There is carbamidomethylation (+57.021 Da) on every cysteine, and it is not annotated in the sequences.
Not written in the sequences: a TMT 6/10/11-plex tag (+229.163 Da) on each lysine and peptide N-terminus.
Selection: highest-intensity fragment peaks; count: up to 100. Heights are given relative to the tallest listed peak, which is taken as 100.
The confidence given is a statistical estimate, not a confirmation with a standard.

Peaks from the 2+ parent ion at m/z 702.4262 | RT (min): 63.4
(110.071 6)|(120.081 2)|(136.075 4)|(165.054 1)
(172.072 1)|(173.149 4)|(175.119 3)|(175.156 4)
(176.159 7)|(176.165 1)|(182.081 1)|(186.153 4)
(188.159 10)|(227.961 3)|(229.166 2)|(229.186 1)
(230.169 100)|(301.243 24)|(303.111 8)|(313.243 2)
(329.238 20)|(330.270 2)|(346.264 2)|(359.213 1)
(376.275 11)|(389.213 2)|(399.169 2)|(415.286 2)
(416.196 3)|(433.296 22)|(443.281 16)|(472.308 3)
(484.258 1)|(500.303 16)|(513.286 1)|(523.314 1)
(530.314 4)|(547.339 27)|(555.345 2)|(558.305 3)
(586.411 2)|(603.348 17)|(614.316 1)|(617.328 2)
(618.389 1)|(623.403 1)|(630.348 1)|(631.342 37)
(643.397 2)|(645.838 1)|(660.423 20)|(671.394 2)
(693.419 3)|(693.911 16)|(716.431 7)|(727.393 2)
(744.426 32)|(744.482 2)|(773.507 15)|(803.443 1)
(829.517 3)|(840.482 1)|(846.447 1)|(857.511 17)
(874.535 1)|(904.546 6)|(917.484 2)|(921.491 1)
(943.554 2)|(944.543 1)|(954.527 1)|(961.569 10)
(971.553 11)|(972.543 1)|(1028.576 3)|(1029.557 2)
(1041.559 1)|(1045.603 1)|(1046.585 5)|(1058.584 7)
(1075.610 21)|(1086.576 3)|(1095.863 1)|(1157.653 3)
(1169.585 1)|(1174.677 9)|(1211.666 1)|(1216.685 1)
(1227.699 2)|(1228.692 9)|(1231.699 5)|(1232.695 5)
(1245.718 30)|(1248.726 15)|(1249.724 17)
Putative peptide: VNGMLLNGK
Confidence in the match: 0.99
PTMs: only the fixed ones | Formula: C56[13C]8H112N14[15N]2O16S | Monoisotopic mass: 1402.8372 Da | Explained intensity: 71% | Bond coverage: 8 of 8 | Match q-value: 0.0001 | Protein: Polyadenylate-binding protein (pAbp, P21187) | Protein's organism: Drosophila melanogaster | Residues the ladder does not order: none
Fragment annotation:
| m/z | ion |
|---|---|
| 376.275 | y1 |
| 433.296 | y2 |
| 547.339 | y3 |
| 660.423 | y4 |
| 773.507 | y5 |
| 904.546 | y6 |
| 961.569 | y7 |
| 1075.610 | y8 |
| 329.238 | b1 |
| 443.281 | b2 |
| 500.303 | b3 |
| 631.342 | b4 |
| 744.426 | b5 |
| 857.511 | b6 |
| 971.553 | b7 |
| 1028.576 | b8 |
| 530.314 | y3-NH3 |
| 643.397 | y4-NH3 |
| 944.543 | y7-NH3 |
| 1058.584 | y8-NH3 |
| 614.316 | b4-NH3 |
| 727.393 | b5-NH3 |
| 840.482 | b6-NH3 |
| 954.527 | b7-NH3 |
| 301.243 | a1 |
| 415.286 | a2 |
| 472.308 | a3 |
| 603.348 | a4 |
| 716.431 | a5 |
| 829.517 | a6 |
| 943.554 | a7 |
| 693.419 | precursor-H2O++ |
| 693.911 | precursor-NH3++ |
| 172.072 | NG internal |
| 303.111 | NGM internal |
| 416.196 | NGML internal |
| 230.169 | intact tag |

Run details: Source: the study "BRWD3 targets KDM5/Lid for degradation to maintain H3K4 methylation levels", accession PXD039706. Sampled organism(s): Drosophila melanogaster. Sample details: material: embryos; time: 18-24 h after egg laying; extract: anti-HA immunoprecipitation; mixed conditions: BRWD3-HA IP and Oregon-R control IP, 3 replicates each. Proteolysis: trypsin. MS2 spectra: HCD, acquired on Orbitrap Fusion.